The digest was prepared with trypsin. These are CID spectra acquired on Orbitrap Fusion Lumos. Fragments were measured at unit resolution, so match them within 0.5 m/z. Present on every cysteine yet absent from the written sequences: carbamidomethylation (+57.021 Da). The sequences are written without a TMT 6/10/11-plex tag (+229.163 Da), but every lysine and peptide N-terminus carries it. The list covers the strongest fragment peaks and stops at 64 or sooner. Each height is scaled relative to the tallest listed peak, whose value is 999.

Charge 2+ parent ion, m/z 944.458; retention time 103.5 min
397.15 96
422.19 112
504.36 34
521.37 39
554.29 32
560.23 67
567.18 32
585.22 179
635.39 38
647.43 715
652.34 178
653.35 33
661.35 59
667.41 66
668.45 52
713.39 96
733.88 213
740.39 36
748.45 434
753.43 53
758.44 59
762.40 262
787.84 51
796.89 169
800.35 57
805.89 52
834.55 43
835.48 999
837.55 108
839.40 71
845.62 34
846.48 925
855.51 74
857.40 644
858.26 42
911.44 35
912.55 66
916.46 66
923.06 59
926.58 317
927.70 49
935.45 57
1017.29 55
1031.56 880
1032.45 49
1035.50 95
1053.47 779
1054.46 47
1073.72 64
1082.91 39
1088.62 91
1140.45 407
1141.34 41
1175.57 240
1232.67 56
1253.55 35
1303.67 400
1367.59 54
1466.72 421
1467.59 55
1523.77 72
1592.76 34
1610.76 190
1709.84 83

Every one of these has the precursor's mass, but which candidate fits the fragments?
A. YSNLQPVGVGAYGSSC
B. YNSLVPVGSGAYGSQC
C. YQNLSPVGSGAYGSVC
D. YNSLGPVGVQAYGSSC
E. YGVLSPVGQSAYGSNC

Best fit: C
Ion matches (b and y): 7 for A, 2 for B, 22 for C, 2 for D and 3 for E.

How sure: almost certain, 99%
Fragment annotation: 422.19 = y4+, 504.36 = b2-NH3+, 521.37 = b2+, 567.18 = y5-H2O+, 585.22 = y5+, 635.39 = b3+, 713.39 = y7+, 748.45 = b4+, 800.35 = y8+, 835.48 = b5+, 839.40 = y9-H2O+, 857.40 = y9+, 858.26 = y9+ isotope, 935.45 = parent-H2O++, 1031.56 = b7+, 1032.45 = b7+ isotope, 1035.50 = y11-H2O+, 1053.47 = y11+, 1054.46 = y11+ isotope, 1088.62 = b8+, 1140.45 = y12+, 1141.34 = y12+ isotope, 1175.57 = b9+, 1232.67 = b10+, 1253.55 = y13+, 1303.67 = b11+, 1367.59 = y14+, 1466.72 = b12+, 1467.59 = b12+ isotope, 1523.77 = b13+, 1592.76 = b14-H2O+, 1610.76 = b14+, 1709.84 = b15+